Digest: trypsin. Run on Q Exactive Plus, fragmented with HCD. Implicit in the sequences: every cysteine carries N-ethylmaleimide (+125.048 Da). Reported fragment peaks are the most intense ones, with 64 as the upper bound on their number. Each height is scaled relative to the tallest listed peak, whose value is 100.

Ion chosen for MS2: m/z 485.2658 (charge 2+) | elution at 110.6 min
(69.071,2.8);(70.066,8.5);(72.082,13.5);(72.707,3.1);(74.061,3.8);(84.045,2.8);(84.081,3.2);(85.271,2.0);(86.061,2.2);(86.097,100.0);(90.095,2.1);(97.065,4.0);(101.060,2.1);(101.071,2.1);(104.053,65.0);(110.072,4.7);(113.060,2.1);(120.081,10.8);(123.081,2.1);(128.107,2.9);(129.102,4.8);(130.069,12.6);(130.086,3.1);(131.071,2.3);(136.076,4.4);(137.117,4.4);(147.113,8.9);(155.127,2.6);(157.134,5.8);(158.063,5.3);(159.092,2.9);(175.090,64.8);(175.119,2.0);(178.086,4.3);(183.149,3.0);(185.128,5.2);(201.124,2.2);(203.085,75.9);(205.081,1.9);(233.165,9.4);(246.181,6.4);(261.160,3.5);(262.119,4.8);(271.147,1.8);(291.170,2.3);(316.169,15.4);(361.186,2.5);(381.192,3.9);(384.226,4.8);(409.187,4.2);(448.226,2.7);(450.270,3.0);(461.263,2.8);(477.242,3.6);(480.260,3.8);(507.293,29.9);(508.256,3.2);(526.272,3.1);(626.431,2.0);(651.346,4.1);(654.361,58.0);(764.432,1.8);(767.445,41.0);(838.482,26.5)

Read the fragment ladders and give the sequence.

The precursor at m/z 485.2658 with charge 2+ has a neutral mass of 968.517 Da.

Starting from water plus a proton (19.018), the y series reads from the C-terminus:
y1 147.113: +128.095 = K
y2 246.181: +99.068 = V
y4 450.270: +204.089 = a gap that could be F + G
y5 507.293: +57.023 = G
y6 654.361: +147.068 = F
y7 767.445: +113.084 = L/I
y8 838.482: +71.037 = A
MH+ exceeds the last y ion by 131.04, corresponding to M

The b series goes from the N-terminus, and its starting value is a proton (1.007):
b2 203.085: +202.078 = a gap that could be A + M, or D + S, or T + T
b3 316.169: +113.084 = L/I

These steps get as far as MALFG[204.089 Da]VK, leaving the gaps open. Read L as L or I.

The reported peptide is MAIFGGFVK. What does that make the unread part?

Gap 204.089 -> GF (204.090)
The peptide's calculated mass is 968.515 Da.

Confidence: 0.99
Peak identities:
147.11 → y(1)
246.18 → y(2)
450.27 → y(4)
507.29 → y(5)
654.36 → y(6)
767.45 → y(7)
384.23 → y(7)++
838.48 → y(8)
203.09 → b(2)
316.17 → b(3)
129.10 → y(1)-H2O
130.09 → y(1)-NH3
175.09 → a(2)
157.13 → int(AI-CO)
185.13 → int(AI)
233.17 → int(IF-CO)
261.16 → int(IF)
262.12 → int(FGG)
361.19 → int(GGFV)
409.19 → int(FGGF)
72.08 → V immonium
84.08 → K-NH3 immonium
86.10 → L/I immonium
104.05 → M immonium
120.08 → F immonium